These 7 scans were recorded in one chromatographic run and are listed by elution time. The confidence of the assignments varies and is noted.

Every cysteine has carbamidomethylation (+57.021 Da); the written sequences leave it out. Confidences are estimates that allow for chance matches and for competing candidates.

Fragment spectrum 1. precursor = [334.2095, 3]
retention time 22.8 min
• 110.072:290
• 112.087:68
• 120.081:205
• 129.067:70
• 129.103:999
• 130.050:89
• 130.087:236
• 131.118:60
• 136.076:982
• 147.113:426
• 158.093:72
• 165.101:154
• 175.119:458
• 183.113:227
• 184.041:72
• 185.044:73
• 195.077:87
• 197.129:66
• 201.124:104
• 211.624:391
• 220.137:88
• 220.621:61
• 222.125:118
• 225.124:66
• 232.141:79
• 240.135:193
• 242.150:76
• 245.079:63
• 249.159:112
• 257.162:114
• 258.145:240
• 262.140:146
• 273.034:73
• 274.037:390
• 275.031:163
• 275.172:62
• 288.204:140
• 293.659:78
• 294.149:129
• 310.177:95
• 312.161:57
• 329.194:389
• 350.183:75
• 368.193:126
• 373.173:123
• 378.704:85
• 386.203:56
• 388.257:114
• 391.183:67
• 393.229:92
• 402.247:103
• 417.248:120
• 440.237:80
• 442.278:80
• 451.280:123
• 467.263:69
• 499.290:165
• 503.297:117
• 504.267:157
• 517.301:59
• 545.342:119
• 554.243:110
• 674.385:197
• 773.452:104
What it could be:
* VKVEKELR (fairly confident)
Fragment annotation:
  175.119 y1+
  288.204 y2+
  417.248 y3+
  545.342 y4+
  674.385 y5+
  773.452 y6+
  451.280 y7++
  158.093 y1-NH3+
  442.278 y7-H2O++
  112.087 immonium R-NH3

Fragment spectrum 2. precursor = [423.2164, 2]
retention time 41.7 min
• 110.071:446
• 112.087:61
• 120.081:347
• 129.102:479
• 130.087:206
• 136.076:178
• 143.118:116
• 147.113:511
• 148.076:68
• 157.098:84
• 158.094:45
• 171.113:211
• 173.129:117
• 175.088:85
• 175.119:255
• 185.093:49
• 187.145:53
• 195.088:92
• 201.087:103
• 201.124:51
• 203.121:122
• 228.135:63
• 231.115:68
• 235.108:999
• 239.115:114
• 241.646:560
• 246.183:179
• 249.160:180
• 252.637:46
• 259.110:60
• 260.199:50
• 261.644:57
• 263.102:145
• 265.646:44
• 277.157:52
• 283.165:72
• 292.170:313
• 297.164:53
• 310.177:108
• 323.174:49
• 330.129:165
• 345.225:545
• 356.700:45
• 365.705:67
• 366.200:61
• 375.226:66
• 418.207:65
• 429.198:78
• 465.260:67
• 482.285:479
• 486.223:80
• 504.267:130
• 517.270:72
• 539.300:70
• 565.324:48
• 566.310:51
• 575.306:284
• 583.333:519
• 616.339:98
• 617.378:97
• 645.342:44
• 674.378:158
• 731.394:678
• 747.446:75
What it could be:
* DFTHGLR (fairly confident)
Fragment annotation:
  175.119 y1+
  345.225 y3+
  482.285 y4+
  241.646 y4++
  583.333 y5+
  292.170 y5++
  365.705 y6++
  263.102 b2+
  158.094 y1-NH3+
  465.260 y4-NH3+
  565.324 y5-H2O+
  566.310 y5-NH3+
  283.165 y5-H2O++
  356.700 y6-H2O++
  235.108 a2+
  143.118 internal-GL-CO
  171.113 internal-GL
  195.088 internal-HG
  239.115 internal-TH
  110.071 immonium H
  112.087 immonium R-NH3
  120.081 immonium F

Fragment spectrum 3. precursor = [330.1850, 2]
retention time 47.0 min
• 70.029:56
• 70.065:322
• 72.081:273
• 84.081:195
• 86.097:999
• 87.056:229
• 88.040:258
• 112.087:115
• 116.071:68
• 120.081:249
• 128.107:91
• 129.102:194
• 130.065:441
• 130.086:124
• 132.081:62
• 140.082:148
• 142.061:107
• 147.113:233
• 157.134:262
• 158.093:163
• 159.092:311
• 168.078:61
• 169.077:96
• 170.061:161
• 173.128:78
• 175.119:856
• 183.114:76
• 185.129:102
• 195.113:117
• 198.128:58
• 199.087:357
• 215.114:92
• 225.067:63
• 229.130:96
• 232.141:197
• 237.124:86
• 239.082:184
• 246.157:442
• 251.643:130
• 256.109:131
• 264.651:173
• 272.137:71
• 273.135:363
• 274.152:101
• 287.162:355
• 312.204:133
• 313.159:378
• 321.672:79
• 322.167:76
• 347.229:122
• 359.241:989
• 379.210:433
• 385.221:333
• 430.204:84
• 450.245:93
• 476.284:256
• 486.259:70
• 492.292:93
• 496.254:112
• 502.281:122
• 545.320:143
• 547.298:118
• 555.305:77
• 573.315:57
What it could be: unknown

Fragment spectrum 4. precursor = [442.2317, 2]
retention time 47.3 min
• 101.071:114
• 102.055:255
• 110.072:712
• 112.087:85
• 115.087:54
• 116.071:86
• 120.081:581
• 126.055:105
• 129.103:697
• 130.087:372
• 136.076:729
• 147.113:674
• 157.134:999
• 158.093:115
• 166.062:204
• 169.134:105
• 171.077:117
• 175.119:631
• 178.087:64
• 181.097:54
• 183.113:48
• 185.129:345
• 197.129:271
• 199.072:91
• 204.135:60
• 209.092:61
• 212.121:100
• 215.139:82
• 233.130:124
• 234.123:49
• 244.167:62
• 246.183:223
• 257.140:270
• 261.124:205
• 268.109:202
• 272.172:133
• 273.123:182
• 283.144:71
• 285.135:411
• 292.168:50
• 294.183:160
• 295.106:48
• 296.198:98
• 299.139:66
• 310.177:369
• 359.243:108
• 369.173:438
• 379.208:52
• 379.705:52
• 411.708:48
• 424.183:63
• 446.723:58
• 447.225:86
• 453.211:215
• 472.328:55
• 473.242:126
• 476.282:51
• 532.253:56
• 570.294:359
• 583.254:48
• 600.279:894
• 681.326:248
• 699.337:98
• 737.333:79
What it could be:
* ALEPYYK (fairly confident)
Fragment annotation:
  147.113 y1+
  310.177 y2+
  473.242 y3+
  570.294 y4+
  699.337 y5+
  185.129 b2+
  129.103 y1-H2O+
  130.087 y1-NH3+
  292.168 y2-H2O+
  681.326 y5-H2O+
  157.134 a2+
  102.055 immonium E
  136.076 immonium Y

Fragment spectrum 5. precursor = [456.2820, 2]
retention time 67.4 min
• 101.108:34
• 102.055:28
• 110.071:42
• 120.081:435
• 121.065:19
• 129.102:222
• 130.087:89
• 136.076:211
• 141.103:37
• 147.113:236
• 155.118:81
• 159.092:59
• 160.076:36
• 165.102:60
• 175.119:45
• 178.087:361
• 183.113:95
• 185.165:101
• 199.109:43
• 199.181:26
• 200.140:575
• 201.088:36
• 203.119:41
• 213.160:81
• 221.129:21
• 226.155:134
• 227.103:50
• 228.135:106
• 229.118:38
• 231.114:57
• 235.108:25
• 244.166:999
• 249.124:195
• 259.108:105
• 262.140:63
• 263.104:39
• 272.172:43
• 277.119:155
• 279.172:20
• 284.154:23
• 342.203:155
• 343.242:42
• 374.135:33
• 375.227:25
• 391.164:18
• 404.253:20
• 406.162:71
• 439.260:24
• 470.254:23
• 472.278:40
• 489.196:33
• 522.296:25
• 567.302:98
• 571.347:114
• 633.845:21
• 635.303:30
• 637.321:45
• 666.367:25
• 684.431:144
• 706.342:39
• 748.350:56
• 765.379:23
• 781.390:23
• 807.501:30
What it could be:
* NIIVEVPK (leaning)
Fragment annotation:
  147.113 y1+
  244.166 y2+
  472.278 y4+
  571.347 y5+
  684.431 y6+
  228.135 b2+
  129.102 y1-H2O+
  130.087 y1-NH3+
  226.155 y2-H2O+
  200.140 a2+
  342.203 internal-IVE
  101.108 immonium K
  102.055 immonium E
Probably mixed in: FQDFLDK (2+), giving y2+ 262.140, y3+ 375.227, b3+ 391.164, y4+ 522.296, y5+ 637.321, y6+ 765.379

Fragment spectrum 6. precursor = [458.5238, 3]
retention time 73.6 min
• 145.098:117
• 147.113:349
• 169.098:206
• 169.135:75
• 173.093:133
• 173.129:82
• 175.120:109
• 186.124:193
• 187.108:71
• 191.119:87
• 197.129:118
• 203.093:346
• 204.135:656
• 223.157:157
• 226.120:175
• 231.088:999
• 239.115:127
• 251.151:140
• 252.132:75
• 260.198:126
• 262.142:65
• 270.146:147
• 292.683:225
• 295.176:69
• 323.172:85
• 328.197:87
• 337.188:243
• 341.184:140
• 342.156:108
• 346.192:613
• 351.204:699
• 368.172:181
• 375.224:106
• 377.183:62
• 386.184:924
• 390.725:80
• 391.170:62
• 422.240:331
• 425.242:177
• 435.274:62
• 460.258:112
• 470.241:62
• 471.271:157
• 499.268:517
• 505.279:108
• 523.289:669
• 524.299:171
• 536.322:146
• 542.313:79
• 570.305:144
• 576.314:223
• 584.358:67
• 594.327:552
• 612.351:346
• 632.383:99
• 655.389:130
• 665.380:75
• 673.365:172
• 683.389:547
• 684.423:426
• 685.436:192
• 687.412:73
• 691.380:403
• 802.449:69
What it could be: unassigned
Some peaks fit a peptide that may have been co-isolated: FTHILAPATAFGK (3+), giving y1+ 147.113, y2+ 204.135, y3+ 351.204, b3+ 386.184, y4+ 422.240, b4+ 499.268, y5+ 523.289, y6+ 594.327, b5+ 612.351, b6+ 683.389, y7+ 691.380

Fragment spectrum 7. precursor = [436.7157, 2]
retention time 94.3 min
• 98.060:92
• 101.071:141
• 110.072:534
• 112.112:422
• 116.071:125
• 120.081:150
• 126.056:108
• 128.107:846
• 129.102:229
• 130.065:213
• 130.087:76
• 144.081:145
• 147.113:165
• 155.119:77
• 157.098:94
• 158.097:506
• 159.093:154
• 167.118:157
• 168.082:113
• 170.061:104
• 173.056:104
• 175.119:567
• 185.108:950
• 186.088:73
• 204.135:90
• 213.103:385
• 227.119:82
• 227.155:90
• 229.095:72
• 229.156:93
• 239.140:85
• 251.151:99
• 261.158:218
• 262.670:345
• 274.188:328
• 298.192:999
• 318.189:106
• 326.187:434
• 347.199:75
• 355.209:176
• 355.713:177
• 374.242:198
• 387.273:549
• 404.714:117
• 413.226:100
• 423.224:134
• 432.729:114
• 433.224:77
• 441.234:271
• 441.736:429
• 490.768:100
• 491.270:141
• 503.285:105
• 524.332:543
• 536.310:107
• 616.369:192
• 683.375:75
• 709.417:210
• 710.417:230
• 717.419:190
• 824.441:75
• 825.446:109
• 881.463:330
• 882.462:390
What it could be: none found

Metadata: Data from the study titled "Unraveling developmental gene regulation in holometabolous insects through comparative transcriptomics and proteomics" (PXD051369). Sample source (organism): Bombyx mori. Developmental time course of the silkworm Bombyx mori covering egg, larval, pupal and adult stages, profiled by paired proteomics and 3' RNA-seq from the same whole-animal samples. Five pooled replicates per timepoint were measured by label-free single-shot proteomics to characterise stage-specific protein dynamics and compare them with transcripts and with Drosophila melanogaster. Experimental condition: material: whole animal; time: pupa, day 3 post-pupation; stage: pupa. Enzyme used for proteolysis: trypsin. Mass spectrometer Orbitrap Exploris 480, fragmentation HCD.